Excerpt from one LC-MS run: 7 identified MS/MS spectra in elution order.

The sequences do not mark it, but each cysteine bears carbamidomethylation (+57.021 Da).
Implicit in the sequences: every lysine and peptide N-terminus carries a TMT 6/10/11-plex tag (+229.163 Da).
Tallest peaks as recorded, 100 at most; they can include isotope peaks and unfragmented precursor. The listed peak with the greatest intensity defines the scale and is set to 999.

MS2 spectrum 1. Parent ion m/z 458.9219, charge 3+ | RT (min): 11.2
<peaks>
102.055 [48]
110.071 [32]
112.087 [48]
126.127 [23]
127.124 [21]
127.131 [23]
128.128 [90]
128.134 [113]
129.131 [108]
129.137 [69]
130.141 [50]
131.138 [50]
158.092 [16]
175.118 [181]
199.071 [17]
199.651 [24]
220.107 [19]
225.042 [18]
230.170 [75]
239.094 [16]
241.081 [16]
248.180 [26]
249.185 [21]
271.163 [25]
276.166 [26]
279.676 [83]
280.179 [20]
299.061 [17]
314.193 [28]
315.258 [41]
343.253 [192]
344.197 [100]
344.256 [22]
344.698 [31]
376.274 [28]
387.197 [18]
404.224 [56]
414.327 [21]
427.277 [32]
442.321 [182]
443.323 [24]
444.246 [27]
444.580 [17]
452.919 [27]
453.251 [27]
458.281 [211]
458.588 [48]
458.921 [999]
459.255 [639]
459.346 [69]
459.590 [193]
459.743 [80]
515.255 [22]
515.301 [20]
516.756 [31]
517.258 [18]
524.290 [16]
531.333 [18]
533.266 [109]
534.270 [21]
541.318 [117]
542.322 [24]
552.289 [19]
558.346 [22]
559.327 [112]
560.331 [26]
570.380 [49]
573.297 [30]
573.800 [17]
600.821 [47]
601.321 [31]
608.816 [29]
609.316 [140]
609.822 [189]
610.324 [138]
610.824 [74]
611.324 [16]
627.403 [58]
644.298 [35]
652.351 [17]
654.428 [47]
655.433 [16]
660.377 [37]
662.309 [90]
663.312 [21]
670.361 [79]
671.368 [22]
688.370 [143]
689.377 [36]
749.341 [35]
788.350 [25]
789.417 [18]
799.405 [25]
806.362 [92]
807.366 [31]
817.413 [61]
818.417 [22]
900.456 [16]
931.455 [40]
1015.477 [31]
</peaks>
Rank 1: LDTEENIRR
Match confidence: secure, 99%
Modifications: only the fixed ones; Chemical formula: C54[13C]4H100N17[15N]O20; Cleavages seen: 6 of 8; Organism: Chaetomium thermophilum
Annotated peaks: imm E = 102.055, imm R-NH3 = 112.087, reporter = 126.127, reporter = 127.124, reporter = 127.131, reporter = 128.128, reporter = 128.134, reporter = 129.131, reporter = 129.137, reporter = 130.141, reporter = 131.138, y1-NH3 = 158.092, y1 = 175.118, tag ion = 230.170, y4-NH3++ = 271.163, y4++ = 279.676, y4++ 13C = 280.179, y2-NH3 = 314.193, a1 = 315.258, b1 = 343.253, y5++ = 344.197, b1 13C = 344.256, y5++ 13C = 344.698, y3-NH3 = 427.277, precursor-H2O+++ = 452.919, precursor-H2O+++ 13C = 453.251, precursor+++ = 458.921, precursor+++ 13C = 459.255, precursor+++ 13C2 = 459.590, y8++ = 516.756, y8++ 13C = 517.258, a3 = 531.333, b3-H2O = 541.318, b3-H2O 13C = 542.322, y4 = 558.346, b3 = 559.327, b3 13C = 560.331, b8++ = 600.821, b8++ 13C = 601.321, a4 = 660.377, b4-H2O = 670.361, b4-H2O 13C = 671.368, b4 = 688.370, b4 13C = 689.377, a5 = 789.417, b5-H2O = 799.405, b5 = 817.413, b5 13C = 818.417, y7-NH3 = 900.456, b6 = 931.455, y8-NH3 = 1015.477
Another precursor seems to contribute: LVQGSEEQTR (3+), giving y2 = 276.166, y3 = 404.224, b2 = 442.321, y4 = 533.266, b3 = 570.380, b4 = 627.403, y5 = 662.309, y6 = 749.341, y7 = 806.362

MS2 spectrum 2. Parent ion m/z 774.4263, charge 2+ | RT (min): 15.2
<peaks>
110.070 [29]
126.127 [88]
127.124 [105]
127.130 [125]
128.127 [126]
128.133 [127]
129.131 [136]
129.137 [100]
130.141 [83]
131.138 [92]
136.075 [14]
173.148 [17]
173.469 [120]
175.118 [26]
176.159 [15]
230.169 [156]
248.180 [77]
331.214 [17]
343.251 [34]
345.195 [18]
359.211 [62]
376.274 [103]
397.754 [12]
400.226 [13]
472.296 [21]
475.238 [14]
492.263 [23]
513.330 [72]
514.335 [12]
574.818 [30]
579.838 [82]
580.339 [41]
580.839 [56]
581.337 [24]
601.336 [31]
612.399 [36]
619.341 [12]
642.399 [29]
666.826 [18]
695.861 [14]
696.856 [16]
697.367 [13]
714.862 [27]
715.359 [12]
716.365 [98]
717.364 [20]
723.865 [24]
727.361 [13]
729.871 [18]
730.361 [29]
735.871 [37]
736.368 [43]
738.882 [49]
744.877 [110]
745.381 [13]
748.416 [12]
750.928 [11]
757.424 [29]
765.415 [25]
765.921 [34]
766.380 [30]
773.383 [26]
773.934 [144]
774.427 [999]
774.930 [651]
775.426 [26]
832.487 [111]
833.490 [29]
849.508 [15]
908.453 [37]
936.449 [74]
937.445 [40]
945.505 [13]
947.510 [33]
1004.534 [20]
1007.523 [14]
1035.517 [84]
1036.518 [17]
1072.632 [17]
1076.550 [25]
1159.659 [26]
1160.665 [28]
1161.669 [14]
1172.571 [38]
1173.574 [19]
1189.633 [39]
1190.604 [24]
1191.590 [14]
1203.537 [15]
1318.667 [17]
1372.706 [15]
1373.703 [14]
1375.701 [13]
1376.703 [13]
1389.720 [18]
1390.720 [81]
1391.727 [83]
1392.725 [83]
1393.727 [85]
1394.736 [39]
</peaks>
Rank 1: ELEDGYVHK
Match confidence: secure, 99%
Modifications: only the fixed ones; Chemical formula: C64[13C]8H112N14[15N]2O21; Cleavages seen: 7 of 8; Organism: Chaetomium thermophilum
Annotated peaks: imm H = 110.070, reporter = 126.127, reporter = 127.124, reporter = 127.130, reporter = 128.127, reporter = 128.133, reporter = 129.131, reporter = 129.137, reporter = 130.141, reporter = 131.138, imm Y = 136.075, tag ion = 230.169, a1 = 331.214, b1 = 359.211, y1 = 376.274, b2 = 472.296, y2 = 513.330, y2 13C = 514.335, b3 = 601.336, y3 = 612.399, b4 = 716.365, b4 13C = 717.364, precursor-H2O++ = 765.415, precursor-H2O++ 13C = 765.921, precursor++ = 774.427, precursor++ 13C = 774.930, precursor++ 13C2 = 775.426, y5 = 832.487, y5 13C = 833.490, a6 = 908.453, b6 = 936.449, b6 13C = 937.445, y6 = 947.510, a7 = 1007.523, b7 = 1035.517, b7 13C = 1036.518, y7 = 1076.550, b8 = 1172.571, b8 13C = 1173.574, y8 = 1189.633

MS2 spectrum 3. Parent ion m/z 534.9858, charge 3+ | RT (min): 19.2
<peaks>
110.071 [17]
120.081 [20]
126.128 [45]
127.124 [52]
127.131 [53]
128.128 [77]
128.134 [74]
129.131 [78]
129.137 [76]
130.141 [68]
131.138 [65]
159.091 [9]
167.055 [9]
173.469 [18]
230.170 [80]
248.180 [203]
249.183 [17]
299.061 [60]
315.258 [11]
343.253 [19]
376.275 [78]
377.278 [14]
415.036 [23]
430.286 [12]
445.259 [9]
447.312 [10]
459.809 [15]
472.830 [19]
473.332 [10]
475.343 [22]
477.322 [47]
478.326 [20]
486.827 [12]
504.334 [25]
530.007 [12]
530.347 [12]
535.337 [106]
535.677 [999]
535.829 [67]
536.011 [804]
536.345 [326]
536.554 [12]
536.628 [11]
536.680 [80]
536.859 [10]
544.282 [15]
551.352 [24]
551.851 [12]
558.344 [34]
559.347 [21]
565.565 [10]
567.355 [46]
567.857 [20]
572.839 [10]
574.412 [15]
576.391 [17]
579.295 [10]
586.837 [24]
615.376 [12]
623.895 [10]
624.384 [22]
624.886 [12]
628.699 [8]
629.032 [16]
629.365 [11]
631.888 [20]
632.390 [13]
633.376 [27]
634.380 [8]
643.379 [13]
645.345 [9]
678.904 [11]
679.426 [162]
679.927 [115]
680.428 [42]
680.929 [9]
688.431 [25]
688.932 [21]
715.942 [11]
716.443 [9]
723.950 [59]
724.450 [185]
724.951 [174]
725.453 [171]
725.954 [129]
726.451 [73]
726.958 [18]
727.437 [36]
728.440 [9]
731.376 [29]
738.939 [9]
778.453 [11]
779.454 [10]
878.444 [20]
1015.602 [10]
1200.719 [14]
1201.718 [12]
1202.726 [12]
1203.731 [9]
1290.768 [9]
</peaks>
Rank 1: QSLPAVSDVTK
Match confidence: probable, 90%
Modifications: only the fixed ones; Chemical formula: C65[13C]8H125N15[15N]2O22; Cleavages seen: 6 of 10; Organism: Chaetomium thermophilum
Annotated peaks: reporter = 126.128, reporter = 127.124, reporter = 127.131, reporter = 128.128, reporter = 128.134, reporter = 129.131, reporter = 129.137, reporter = 130.141, reporter = 131.138, tag ion = 230.170, y1 = 376.275, y1 13C = 377.278, b2 = 445.259, y2 = 477.322, y2 13C = 478.326, b3 = 558.344, b3 13C = 559.347, y3 = 576.391, y5 = 778.453, y5 13C = 779.454

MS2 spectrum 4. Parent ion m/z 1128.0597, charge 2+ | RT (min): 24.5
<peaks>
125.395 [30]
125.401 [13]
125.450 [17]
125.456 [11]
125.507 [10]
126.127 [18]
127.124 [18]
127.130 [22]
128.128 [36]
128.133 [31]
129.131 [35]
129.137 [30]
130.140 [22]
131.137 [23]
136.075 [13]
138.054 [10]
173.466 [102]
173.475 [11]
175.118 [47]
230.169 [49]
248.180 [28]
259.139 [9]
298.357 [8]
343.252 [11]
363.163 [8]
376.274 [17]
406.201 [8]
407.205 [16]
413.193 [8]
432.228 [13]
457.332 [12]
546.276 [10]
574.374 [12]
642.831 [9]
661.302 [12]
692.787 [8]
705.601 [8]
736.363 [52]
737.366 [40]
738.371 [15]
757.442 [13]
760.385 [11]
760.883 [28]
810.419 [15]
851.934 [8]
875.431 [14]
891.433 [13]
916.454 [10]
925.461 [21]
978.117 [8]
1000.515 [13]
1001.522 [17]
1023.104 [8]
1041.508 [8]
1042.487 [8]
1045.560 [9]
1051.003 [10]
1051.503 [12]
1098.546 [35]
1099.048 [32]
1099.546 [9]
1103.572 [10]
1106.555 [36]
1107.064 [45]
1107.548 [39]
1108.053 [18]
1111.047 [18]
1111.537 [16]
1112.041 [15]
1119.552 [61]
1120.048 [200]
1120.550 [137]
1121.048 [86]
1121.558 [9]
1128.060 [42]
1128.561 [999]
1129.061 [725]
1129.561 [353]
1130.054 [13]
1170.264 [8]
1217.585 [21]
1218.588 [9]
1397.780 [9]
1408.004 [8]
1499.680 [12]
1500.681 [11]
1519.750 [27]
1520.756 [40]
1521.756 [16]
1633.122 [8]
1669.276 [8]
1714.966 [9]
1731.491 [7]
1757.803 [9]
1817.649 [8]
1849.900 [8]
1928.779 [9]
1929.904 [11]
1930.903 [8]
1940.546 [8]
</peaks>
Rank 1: LREEGGEYIQDVTEMTR
Match confidence: probable, 90%
Modifications: only the fixed ones; Chemical formula: C92[13C]4H156N25[15N]O34S; Cleavages seen: 6 of 16; Organism: Chaetomium thermophilum
Annotated peaks: reporter = 126.127, reporter = 127.124, reporter = 127.130, reporter = 128.128, reporter = 128.133, reporter = 129.131, reporter = 129.137, reporter = 130.140, reporter = 131.137, imm Y = 136.075, y1 = 175.118, tag ion = 230.169, y2-NH3 = 259.139, b1 = 343.252, y3 = 407.205, y6 = 736.363, y6 13C = 737.366, y6 13C2 = 738.371, b4 = 757.442, b11++ = 760.385, b13-NH3++ = 851.934, b14-NH3++ = 916.454, b7 = 1000.515, b7 13C = 1001.522, precursor-NH3++ = 1119.552, precursor++ = 1128.060, b11 = 1519.750, b11 13C = 1520.756, b11 13C2 = 1521.756

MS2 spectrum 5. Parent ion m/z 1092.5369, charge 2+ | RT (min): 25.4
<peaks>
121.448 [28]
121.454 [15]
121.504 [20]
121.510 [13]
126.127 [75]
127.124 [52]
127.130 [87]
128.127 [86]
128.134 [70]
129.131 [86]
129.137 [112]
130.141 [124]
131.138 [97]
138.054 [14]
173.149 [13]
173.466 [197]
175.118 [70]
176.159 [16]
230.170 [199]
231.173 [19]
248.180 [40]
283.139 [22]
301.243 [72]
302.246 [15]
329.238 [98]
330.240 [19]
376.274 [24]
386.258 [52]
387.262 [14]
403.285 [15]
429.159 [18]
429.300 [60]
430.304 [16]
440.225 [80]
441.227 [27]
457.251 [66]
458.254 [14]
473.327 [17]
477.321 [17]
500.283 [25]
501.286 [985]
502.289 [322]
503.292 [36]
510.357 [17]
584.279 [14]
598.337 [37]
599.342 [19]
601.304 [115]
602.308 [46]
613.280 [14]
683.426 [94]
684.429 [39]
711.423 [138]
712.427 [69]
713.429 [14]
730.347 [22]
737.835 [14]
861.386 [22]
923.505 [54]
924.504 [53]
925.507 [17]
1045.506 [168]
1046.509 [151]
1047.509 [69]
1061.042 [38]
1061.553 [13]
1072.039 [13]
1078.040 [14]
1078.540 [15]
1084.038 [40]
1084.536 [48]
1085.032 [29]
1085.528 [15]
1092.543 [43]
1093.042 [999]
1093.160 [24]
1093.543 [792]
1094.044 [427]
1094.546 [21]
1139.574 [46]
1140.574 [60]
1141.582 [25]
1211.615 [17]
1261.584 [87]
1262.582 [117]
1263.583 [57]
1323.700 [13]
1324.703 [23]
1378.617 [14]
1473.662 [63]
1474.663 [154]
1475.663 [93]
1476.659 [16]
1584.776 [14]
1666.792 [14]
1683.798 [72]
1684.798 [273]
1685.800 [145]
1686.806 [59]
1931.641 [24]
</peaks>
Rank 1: VGDPLPDTDALMEGSPGQR
Match confidence: secure, 99%
Modifications: only the fixed ones; Chemical formula: C89[13C]4H151N24[15N]O33S; Cleavages seen: 12 of 18; Organism: Chaetomium thermophilum
Annotated peaks: reporter = 126.127, reporter = 127.124, reporter = 127.130, reporter = 128.127, reporter = 128.134, reporter = 129.131, reporter = 129.137, reporter = 130.141, reporter = 131.138, y1 = 175.118, tag ion = 230.170, tag ion 13C = 231.173, int(PGQ) = 283.139, a1 = 301.243, a1 13C = 302.246, b1 = 329.238, b1 13C = 330.240, b2 = 386.258, b2 13C = 387.262, int(PDTD) = 429.159, y4-NH3 = 440.225, y4-NH3 13C = 441.227, y4 = 457.251, y4 13C = 458.254, b3 = 501.286, b3 13C = 502.289, b3 13C2 = 503.292, y6-NH3 = 584.279, b4 = 598.337, b4 13C = 599.342, y6 = 601.304, y6 13C = 602.308, int(PDTDAL) = 613.280, a5 = 683.426, a5 13C = 684.429, b5 = 711.423, b5 13C = 712.427, b5 13C2 = 713.429, y7 = 730.347, y8 = 861.386, b7 = 923.505, b7 13C = 924.504, b7 13C2 = 925.507, y10 = 1045.506, y10 13C = 1046.509, y10 13C2 = 1047.509, precursor-NH3++ = 1084.038, precursor-NH3++ 13C = 1084.536, precursor-NH3++ 13C2 = 1085.032, precursor-NH3++ 13C3 = 1085.528, precursor++ = 1092.543, b9 = 1139.574, b9 13C = 1140.574, b9 13C2 = 1141.582, y12 = 1261.584, y12 13C = 1262.582, y12 13C2 = 1263.583, b11 = 1323.700, y14 = 1473.662, y16 = 1683.798

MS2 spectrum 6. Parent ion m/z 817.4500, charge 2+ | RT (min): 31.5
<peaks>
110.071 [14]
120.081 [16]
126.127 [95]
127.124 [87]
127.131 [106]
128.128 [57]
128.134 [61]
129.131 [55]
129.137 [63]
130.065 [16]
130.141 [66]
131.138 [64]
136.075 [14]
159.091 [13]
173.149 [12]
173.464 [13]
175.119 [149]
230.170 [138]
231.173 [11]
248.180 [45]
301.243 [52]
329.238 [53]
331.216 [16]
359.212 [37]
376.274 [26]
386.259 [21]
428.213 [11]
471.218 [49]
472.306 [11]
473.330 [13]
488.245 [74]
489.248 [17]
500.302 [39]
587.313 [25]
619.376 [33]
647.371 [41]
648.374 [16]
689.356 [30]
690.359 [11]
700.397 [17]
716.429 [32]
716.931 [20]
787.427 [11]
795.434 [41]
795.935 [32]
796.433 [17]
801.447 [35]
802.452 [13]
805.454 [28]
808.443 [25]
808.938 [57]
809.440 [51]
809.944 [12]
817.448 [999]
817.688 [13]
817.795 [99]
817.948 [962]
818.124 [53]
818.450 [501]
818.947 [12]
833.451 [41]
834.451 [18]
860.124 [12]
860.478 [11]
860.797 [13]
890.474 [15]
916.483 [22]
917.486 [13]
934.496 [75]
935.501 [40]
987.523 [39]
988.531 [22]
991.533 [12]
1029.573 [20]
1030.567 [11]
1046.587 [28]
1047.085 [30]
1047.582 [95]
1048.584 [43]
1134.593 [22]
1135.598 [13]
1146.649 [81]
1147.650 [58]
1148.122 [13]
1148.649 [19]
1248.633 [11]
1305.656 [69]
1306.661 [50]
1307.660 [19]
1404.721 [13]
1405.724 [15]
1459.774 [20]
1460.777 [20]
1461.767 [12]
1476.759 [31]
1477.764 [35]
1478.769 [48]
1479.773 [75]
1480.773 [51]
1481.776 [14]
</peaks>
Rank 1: VGNFWTIVPTDR
Match confidence: secure, 99%
Modifications: only the fixed ones; Chemical formula: C73[13C]4H117N18[15N]O20; Cleavages seen: 9 of 11; Organism: Chaetomium thermophilum
Annotated peaks: imm F = 120.081, reporter = 126.127, reporter = 127.124, reporter = 127.131, reporter = 128.128, reporter = 128.134, reporter = 129.131, reporter = 129.137, reporter = 130.141, reporter = 131.138, imm W = 159.091, y1 = 175.119, tag ion = 230.170, tag ion 13C = 231.173, a1 = 301.243, b1 = 329.238, b2 = 386.259, y4-NH3 = 471.218, a3 = 472.306, y4 = 488.245, y4 13C = 489.248, b3 = 500.302, y5 = 587.313, a4 = 619.376, b4 = 647.371, b4 13C = 648.374, y6 = 700.397, y7 = 801.447, y7 13C = 802.452, a5 = 805.454, precursor-H2O++ = 808.443, precursor-NH3++ = 808.938, precursor-NH3++ 13C = 809.440, precursor-NH3++ 13C2 = 809.944, precursor++ = 817.448, precursor++ 13C = 817.948, precursor++ 13C2 = 818.450, precursor++ 13C3 = 818.947, b5 = 833.451, b5 13C = 834.451, b6-H2O = 916.483, b6-H2O 13C = 917.486, b6 = 934.496, b6 13C = 935.501, y8 = 987.523, y8 13C = 988.531, b7-H2O = 1029.573, b7 = 1047.582, b7 13C = 1048.584, y9 = 1134.593, y9 13C = 1135.598, b8 = 1146.649, b8 13C = 1147.650, b8 13C2 = 1148.649, y10 = 1248.633, y11 = 1305.656, y11 13C = 1306.661, y11 13C2 = 1307.660, b11 = 1459.774, b11 13C = 1460.777

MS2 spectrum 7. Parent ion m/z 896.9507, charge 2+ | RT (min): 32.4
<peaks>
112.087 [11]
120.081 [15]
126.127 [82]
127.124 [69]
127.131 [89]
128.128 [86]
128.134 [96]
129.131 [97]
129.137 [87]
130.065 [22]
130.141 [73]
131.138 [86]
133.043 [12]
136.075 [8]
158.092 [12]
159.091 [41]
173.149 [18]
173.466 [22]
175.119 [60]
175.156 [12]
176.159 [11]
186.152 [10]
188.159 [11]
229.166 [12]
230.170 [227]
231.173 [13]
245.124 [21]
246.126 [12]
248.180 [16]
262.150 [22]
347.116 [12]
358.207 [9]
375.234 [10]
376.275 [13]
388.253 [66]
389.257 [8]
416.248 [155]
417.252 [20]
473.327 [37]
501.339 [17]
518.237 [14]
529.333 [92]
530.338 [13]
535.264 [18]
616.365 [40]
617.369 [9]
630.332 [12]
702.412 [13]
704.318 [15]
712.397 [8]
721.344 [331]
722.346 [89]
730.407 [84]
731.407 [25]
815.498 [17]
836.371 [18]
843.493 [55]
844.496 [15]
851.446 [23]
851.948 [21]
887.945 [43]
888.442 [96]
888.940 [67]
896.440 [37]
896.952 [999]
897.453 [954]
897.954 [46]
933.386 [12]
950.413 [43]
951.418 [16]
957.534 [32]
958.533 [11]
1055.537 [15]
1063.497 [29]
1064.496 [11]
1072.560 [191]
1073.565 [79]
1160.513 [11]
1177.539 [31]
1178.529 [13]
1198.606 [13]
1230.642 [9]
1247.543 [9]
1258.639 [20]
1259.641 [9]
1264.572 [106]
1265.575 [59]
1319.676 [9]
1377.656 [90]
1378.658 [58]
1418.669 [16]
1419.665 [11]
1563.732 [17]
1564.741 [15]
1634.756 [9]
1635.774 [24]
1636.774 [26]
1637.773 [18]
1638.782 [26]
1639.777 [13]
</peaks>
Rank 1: WLSNINDWCISR
Match confidence: secure, 99%
Modifications: only the fixed ones; Chemical formula: C77[13C]4H122N21[15N]O22S; Cleavages seen: 11 of 11; Organism: Chaetomium thermophilum
Annotated peaks: imm R-NH3 = 112.087, reporter = 126.127, reporter = 127.124, reporter = 127.131, reporter = 128.128, reporter = 128.134, reporter = 129.131, reporter = 129.137, reporter = 130.141, reporter = 131.138, imm C(cam) = 133.043, y1-NH3 = 158.092, imm W = 159.091, y1 = 175.119, tag ion = 230.170, tag ion 13C = 231.173, y2-NH3 = 245.124, y2 = 262.150, int(WC) = 347.116, y3-NH3 = 358.207, y3 = 375.234, a1 = 388.253, a1 13C = 389.257, b1 = 416.248, b1 13C = 417.252, a2 = 501.339, y4-NH3 = 518.237, b2 = 529.333, b2 13C = 530.338, y4 = 535.264, b3 = 616.365, b3 13C = 617.369, a4 = 702.412, y5-NH3 = 704.318, b4-H2O = 712.397, y5 = 721.344, y5 13C = 722.346, b4 = 730.407, b4 13C = 731.407, a5 = 815.498, y6 = 836.371, b5 = 843.493, b5 13C = 844.496, precursor-H2O++ = 887.945, precursor-NH3++ = 888.442, precursor-NH3++ 13C = 888.940, precursor++ = 896.952, precursor++ 13C = 897.453, precursor++ 13C2 = 897.954, y7-NH3 = 933.386, y7 = 950.413, y7 13C = 951.418, b6 = 957.534, b6 13C = 958.533, b7-NH3 = 1055.537, y8 = 1063.497, y8 13C = 1064.496, b7 = 1072.560, b7 13C = 1073.565, y9-NH3 = 1160.513, y9 = 1177.539, a8 = 1230.642, y10-NH3 = 1247.543, b8 = 1258.639, b8 13C = 1259.641, y10 = 1264.572, y10 13C = 1265.575, y11 = 1377.656, y11 13C = 1378.658, b9 = 1418.669, b9 13C = 1419.665

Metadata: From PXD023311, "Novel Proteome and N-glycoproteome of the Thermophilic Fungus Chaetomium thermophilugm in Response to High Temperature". The specimen is from Thermochaetoides thermophila. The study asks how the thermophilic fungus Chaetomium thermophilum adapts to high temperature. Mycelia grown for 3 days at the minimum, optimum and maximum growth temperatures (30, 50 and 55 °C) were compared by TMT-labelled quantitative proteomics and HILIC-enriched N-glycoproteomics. Sample details: strain: CGMCC 3.17990; material: mycelium; medium: CCM medium; time: 3 days growth; temperature: 30, 50 and 55 °C mixed in one TMT set; fraction: 6. Digestion: trypsin. The mass spectrometer used was Q Exactive Plus, with HCD as the fragmentation method.